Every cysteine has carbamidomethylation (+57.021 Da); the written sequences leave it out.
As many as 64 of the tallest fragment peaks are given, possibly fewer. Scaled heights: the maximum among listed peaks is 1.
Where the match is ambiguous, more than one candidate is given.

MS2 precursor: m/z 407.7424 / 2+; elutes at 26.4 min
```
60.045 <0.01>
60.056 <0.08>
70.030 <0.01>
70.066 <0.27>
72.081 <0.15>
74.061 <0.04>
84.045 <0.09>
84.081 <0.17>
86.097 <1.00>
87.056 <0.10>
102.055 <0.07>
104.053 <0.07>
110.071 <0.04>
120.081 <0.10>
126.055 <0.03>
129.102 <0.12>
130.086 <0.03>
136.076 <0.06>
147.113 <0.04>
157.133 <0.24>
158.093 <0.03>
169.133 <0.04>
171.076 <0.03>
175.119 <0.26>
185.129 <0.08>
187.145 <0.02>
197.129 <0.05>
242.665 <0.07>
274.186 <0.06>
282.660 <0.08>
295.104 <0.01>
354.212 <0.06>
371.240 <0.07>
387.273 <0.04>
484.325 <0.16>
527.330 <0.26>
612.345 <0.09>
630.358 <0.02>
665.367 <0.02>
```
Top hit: KSDLPVR
Estimated probability: 80%
Assigned peaks:
60.045  immonium S
70.066  immonium P
72.081  immonium V
84.081  immonium K-NH3
86.097  immonium L/I
158.093  y1-NH3
169.133  int. PV-CO
175.119  y1
197.129  int. PV
242.665  y4 2+
274.186  y2
354.212  y3-NH3
371.240  y3
484.325  y4

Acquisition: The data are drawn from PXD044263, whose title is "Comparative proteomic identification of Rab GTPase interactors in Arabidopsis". The sample under study is from Arabidopsis thaliana. Sample details: strain: Col-0; material: roots; treatment: naphthyl acetic acid; dose: 5 µM; time: 3 days after treatment (17 days growth); medium: 0.3x Murashige and Skoog, 1% sucrose, liquid; extract: anti-GFP co-immunoprecipitation of crosslinked microsomes. Peptides were generated by digestion with trypsin. The instrument was Q Exactive.